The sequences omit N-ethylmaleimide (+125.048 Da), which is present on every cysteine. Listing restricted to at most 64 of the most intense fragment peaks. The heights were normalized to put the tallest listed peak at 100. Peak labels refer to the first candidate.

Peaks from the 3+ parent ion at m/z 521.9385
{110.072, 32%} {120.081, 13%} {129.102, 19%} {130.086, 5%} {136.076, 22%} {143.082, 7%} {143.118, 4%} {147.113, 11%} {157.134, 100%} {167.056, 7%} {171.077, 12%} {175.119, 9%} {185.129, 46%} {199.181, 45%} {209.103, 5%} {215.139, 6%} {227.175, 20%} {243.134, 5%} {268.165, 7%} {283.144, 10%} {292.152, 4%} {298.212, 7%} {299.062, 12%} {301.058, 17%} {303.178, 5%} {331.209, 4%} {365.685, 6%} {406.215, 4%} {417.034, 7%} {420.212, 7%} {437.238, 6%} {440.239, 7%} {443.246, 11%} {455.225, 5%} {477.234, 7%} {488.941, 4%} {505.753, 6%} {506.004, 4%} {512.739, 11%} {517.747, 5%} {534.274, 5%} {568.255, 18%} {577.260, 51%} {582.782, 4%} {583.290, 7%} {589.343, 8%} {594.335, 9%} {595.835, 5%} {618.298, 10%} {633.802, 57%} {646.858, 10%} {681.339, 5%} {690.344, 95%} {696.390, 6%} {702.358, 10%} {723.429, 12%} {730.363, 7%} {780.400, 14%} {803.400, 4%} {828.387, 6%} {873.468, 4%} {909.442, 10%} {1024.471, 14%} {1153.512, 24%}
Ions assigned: 147.113: y1 | 594.335: y4 | 780.400: y6 | 909.442: y7 | 455.225: y7^2 | 1024.471: y8 | 512.739: y8^2 | 1153.512: y9 | 577.260: y9^2 | 633.802: y10^2 | 690.344: y11^2 | 185.129: b2 | 298.212: b3 | 129.102: y1-H2O | 130.086: y1-NH3 | 568.255: y9-H2O^2 | 681.339: y11-H2O^2 | 157.134: a2 | 199.181: int IL-CO | 215.139: int IE-CO | 227.175: int IL | 243.134: int IE | 136.076: imm Y
Candidate: AILIEDEGEQRYK
Confidence in the match: secure, 99%
PTMs: none; Theoretical neutral mass: 1562.7940 Da; Matched intensity: 65%; Backbone bonds with an ion: 8 of 12; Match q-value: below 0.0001; Protein match: Acetyl-CoA carboxylase, isoform A (Acc, A1Z784); Neutral mass: 1562.794 Da

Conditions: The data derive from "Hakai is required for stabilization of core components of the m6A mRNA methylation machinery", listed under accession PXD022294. Source organism: Drosophila melanogaster. Experimental condition: strain: S2R+; material: cells; genotype: control knockdown (lacZ dsRNA). Digested with trypsin. The peptide ions were fragmented by HCD; the mass spectrometer was Q Exactive Plus.